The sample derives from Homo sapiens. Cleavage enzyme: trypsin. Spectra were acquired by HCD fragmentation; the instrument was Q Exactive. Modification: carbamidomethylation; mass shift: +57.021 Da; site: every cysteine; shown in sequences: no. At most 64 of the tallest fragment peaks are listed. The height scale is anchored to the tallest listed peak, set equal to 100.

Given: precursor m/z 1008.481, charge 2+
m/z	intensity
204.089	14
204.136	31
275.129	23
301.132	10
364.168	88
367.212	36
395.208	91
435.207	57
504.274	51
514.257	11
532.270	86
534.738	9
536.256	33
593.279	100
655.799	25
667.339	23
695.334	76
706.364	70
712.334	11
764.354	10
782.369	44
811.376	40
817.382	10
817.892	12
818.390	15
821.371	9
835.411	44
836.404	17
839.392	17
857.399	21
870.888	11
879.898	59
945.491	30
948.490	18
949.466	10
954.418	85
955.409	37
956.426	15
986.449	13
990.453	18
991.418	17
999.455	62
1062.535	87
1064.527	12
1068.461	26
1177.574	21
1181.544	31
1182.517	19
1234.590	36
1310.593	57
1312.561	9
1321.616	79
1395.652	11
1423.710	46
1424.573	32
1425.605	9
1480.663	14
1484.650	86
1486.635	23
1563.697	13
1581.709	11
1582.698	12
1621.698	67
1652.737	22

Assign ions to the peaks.
y2 (204.136) | y3 (364.168) | y4 (435.207) | y5 (536.256) | y6 (593.279) | y7 (706.364) | y8 (835.411) | y9 (948.490) | y10 (1062.535) | y11 (1177.574) | y12 (1234.590) | y13 (1321.616) | y15++ (811.376) | y16++ (879.898) | b4 (395.208) | b5 (532.270) | b6 (695.334) | b7 (782.369) | b8 (839.392) | b9 (954.418) | b10 (1068.461) | b10++ (534.738) | b11 (1181.544) | b12 (1310.593) | b12++ (655.799) | b13++ (712.334) | y16-H2O++ (870.888) | b5-H2O (514.257) | b7-H2O (764.354) | b8-H2O (821.371) | b16-H2O++ (817.892) | b16-NH3++ (818.390) | a4 (367.212) | a5 (504.274) | a6 (667.339) | HH internal (275.129) | HY internal (301.132)

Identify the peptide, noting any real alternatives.
TGVHHYSGN[Deamidated]NIELGTACGK
ID confidence: 98%

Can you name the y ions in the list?
y2, y3, y4, y5, y6, y7, y8, y9, y10, y11, y12, y13, y15 and y16.

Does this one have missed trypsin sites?
Count: 0.